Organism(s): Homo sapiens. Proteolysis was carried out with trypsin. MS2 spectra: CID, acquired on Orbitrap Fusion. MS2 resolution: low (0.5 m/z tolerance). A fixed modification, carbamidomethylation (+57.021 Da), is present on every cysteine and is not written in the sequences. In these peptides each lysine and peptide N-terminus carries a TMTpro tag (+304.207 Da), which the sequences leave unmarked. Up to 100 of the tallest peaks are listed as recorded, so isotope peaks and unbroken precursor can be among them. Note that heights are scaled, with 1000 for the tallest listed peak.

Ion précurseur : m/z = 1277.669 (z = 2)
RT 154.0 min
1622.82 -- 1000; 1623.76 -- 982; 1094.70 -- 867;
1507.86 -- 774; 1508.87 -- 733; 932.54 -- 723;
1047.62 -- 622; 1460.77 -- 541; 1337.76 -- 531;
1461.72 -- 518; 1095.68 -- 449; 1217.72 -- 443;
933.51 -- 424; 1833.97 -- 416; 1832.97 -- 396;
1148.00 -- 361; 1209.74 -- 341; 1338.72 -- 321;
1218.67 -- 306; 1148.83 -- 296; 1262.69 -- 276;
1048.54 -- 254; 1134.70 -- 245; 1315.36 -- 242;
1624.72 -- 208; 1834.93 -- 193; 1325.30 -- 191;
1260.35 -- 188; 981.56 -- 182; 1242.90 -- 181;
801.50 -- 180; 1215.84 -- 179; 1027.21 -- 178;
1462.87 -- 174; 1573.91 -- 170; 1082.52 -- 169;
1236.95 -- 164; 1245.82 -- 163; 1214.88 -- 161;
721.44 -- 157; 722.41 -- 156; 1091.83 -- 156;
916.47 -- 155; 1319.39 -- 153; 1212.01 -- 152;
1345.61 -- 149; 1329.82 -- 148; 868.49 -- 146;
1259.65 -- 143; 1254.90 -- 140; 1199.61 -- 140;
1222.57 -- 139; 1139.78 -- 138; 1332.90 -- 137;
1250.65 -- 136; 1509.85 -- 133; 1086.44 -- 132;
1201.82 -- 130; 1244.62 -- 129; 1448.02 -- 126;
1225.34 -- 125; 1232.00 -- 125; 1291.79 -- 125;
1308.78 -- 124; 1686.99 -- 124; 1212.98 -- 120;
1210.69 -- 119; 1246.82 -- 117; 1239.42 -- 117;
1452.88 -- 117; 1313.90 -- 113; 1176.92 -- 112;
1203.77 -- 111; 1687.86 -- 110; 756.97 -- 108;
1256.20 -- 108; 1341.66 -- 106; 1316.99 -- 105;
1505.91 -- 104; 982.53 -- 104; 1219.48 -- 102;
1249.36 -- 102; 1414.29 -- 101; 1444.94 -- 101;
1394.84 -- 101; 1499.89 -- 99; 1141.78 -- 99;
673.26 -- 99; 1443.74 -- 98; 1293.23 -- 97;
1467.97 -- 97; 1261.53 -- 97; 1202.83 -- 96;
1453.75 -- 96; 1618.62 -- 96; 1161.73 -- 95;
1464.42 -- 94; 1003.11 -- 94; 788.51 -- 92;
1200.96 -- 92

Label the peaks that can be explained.
722.41,y6
932.54,y8
1047.62,y9
1217.72,y11
1345.61,y12
1460.77,y13
1573.91,y14
1686.99,y15
1833.97,y16
721.44,b4
868.49,b5
981.56,b6
1094.70,b7
1209.74,b8
1337.76,b9
1394.84,b10
1507.86,b11
1622.82,b12
1832.97,b14
1443.74,y13-NH3
933.51,y8 M+1
982.53,b6 M+1
1048.54,y9 M+1
1095.68,b7 M+1
1210.69,b8 M+1
1218.67,y11 M+1
1338.72,b9 M+1
1461.72,y13 M+1
1508.87,b11 M+1
1623.76,b12 M+1
1687.86,y15 M+1
1834.93,y16 M+1

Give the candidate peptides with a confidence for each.
ESSLM[+15.9949]LLDQGLDPLGYEIQL 0.99